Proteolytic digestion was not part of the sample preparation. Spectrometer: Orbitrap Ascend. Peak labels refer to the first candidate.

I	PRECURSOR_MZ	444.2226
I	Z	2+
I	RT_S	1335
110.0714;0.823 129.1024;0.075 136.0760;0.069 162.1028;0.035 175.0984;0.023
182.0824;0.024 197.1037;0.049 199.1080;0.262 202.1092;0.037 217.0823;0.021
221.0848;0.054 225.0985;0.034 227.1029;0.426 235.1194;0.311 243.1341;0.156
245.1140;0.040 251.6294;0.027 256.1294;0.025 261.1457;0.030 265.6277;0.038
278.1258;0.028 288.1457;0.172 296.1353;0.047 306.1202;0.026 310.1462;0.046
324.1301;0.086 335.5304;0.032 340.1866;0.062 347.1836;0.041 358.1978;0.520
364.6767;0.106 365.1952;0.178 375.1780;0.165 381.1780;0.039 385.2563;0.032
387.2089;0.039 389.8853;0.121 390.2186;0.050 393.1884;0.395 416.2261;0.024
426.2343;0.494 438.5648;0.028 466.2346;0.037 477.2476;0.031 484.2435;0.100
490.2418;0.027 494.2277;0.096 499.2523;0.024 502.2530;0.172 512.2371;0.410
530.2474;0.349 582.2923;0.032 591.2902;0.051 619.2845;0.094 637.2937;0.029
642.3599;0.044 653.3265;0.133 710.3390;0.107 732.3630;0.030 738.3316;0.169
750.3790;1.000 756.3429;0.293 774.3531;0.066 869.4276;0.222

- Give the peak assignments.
  261.1457 is y2; 358.1978 is y3; 582.2923 is y5; 653.3265 is y6; 750.3790 is y7; 235.1194 is b2; 393.1884 is b4; 530.2474 is b5; 265.6277 is b5++; 756.3429 is b7; 243.1341 is y2-H2O; 340.1866 is y3-H2O; 477.2476 is y4-H2O; 732.3630 is y7-H2O; 288.1457 is b3-H2O; 375.1780 is b4-H2O; 512.2371 is b5-H2O; 738.3316 is b7-H2O; 365.1952 is a4; 502.2530 is a5; 197.1037 is int(SH-CO); 199.1080 is int(PE-CO); 225.0985 is int(SH); 227.1029 is int(PE); 256.1294 is int(PAS); 278.1258 is int(ASH-H2O); 296.1353 is int(ASH); 490.2418 is int(PASHP); 619.2845 is int(PASHPE); 110.0714 is imm(H)

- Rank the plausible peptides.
  HPASHPEL
Certainty: 99%
Close rivals: n/a

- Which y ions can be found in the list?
  y2, y3, y5, y6 and y7.

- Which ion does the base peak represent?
  Assignment for m/z 750.3790: y7, i.e. the last 7 residues (PASHPEL), charge 1+.

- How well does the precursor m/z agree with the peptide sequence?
  Expected m/z 444.2221; deviation +1.0 ppm.